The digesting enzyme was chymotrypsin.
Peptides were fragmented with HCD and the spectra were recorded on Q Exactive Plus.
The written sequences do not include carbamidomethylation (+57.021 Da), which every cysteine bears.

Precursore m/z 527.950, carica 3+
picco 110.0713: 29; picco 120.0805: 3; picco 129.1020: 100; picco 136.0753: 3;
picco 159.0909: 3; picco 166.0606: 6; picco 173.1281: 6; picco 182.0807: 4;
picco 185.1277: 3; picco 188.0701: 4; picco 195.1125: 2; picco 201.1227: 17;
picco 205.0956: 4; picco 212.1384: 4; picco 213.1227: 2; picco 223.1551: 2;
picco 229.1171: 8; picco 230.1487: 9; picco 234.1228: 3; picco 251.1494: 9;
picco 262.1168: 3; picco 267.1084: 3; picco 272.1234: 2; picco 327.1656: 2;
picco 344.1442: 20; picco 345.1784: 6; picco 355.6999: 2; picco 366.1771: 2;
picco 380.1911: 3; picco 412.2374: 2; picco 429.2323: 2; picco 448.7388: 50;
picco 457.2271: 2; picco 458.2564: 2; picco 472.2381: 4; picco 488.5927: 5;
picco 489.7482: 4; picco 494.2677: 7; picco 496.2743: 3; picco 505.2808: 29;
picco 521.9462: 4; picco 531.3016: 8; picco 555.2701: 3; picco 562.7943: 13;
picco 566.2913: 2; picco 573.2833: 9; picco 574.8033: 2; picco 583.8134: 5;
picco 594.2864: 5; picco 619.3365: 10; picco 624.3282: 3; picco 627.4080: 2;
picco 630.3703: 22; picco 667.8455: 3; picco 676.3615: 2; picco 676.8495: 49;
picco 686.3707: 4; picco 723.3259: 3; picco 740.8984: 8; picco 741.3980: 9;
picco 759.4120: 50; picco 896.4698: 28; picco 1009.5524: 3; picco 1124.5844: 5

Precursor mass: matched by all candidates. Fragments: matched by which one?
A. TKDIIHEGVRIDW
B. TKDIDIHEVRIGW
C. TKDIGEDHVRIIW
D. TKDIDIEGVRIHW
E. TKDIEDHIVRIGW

B = TKDIDIHEVRIGW.

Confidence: very strong, 99%
Labelled peaks: 759.4120 (y6), 448.7388 (y7 2+), 676.8495 (y11 2+), 505.2808 (y8 2+), 110.0713 (imm H), 896.4698 (y7), 630.3703 (y5), 344.1442 (internal DID), 201.1227 (internal DI-CO), 562.7943 (y9 2+), 619.3365 (y10 2+), 573.2833 (b5), 230.1487 (b2), 741.3980 (y6-H2O), 251.1494 (internal IH), 531.3016 (y4), 740.8984 (y12 2+), 229.1171 (internal DI), 494.2677 (y12 3+), 345.1784 (b3), 1124.5844 (y9), 686.3707 (b6), 205.0956 (y1), 521.9462 (precursor-H2O 3+), 472.2381 (internal KDID), 212.1384 (b2-H2O), 667.8455 (y11-H2O 2+), 380.1911 (internal IHE), 159.0909 (imm W), 555.2701 (b5-H2O), 262.1168 (y2), 1009.5524 (y8), 496.2743 (y8-H2O 2+), 267.1084 (internal HE), 213.1227 (b2-NH3), 327.1656 (b3-H2O), 457.2271 (internal DIDI), 366.1771 (internal DIH), 223.1551 (internal IH-CO), 458.2564 (b4)